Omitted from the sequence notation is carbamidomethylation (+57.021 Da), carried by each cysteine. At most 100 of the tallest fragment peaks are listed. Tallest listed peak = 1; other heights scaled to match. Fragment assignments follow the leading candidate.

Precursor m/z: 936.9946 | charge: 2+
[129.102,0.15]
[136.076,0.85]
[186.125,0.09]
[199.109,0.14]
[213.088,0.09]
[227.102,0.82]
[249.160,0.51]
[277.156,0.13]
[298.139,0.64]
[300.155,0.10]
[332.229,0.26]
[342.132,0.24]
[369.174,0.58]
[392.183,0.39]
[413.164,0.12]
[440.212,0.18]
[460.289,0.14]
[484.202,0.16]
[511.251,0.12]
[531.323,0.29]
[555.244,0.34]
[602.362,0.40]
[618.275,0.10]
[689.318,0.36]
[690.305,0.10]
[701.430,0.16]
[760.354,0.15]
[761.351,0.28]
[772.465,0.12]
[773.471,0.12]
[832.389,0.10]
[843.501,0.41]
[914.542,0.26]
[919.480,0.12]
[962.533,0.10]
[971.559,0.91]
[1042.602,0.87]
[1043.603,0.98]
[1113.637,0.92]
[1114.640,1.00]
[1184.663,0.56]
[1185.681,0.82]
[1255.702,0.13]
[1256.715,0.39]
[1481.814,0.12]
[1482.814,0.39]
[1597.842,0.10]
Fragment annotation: 332.229 -> y3, 460.289 -> y4, 531.323 -> y5, 602.362 -> y6, 701.430 -> y7, 772.465 -> y8, 843.501 -> y9, 914.542 -> y10, 971.559 -> y11, 1042.602 -> y12, 1113.637 -> y13, 1184.663 -> y14, 1255.702 -> y15, 1481.814 -> y17, 277.156 -> b2, 392.183 -> b3, 618.275 -> b5, 689.318 -> b6, 760.354 -> b7, 129.102 -> y1-18, 249.160 -> a2, 186.125 -> internal GK, 199.109 -> internal PE-28, 213.088 -> internal DP, 227.102 -> internal PE, 298.139 -> internal PEA, 342.132 -> internal DPE, 369.174 -> internal PEAA, 413.164 -> internal DPEA, 440.212 -> internal PEAAA, 511.251 -> internal PEAAAA, 136.076 -> immonium Y, 1043.603 -> y12 isotope, 1114.640 -> y13 isotope
Peptide call: YLDPEAAAAGAAAVAAQGKK - 99%
Calculated monoisotopic mass: 1871.9741 Da; Mass error: +0.3 ppm

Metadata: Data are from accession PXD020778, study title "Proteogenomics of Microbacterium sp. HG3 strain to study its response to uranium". Organism of origin: Microbacterium sp. The digest was prepared with trypsin. Mass spectrometer: Q Exactive HF.